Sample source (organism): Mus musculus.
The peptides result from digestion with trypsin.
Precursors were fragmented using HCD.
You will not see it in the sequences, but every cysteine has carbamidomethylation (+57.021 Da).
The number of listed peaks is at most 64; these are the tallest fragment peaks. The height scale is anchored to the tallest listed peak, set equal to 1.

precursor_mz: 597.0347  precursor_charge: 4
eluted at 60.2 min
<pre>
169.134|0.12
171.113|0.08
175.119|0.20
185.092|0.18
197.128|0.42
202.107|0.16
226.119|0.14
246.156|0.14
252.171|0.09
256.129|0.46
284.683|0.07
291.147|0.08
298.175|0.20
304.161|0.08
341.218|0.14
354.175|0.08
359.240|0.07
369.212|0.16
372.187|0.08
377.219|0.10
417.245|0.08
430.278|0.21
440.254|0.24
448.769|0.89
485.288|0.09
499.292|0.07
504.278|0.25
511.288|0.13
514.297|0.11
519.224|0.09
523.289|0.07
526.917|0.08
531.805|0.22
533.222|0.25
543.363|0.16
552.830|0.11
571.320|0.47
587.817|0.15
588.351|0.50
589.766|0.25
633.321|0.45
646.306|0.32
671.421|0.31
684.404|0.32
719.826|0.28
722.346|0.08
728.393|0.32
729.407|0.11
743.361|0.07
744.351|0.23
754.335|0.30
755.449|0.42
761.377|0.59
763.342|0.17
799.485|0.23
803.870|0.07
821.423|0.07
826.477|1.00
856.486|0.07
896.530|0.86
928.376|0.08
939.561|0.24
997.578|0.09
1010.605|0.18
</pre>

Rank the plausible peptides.
* YERDSNYHLLM[+15.9949]SVQESLER - 0.99

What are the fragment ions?
y6+ 761.38, y5+ 633.32, b10++ 646.31, b12-H2O++ 754.34, b11++ 719.83, b9++ 589.77, y4+ 504.28, b8++ 533.22, y6-NH3+ 744.35, y1+ 175.12, b12++ 763.34, b7+ 928.38, y3+ 417.25, y2+ 304.16, y6-H2O++ 372.19, b13-H2O++ 803.87, y6-H2O+ 743.36
Looks chimeric with: SPAIAALGPIER (2+), giving b2+ 185.09, b3+ 256.13, b4+ 369.21, b5+ 440.25, b6+ 511.29, y4+ 514.30, y5+ 571.32, y6+ 684.40, y8+ 826.48, y9+ 939.56, y10+ 1010.61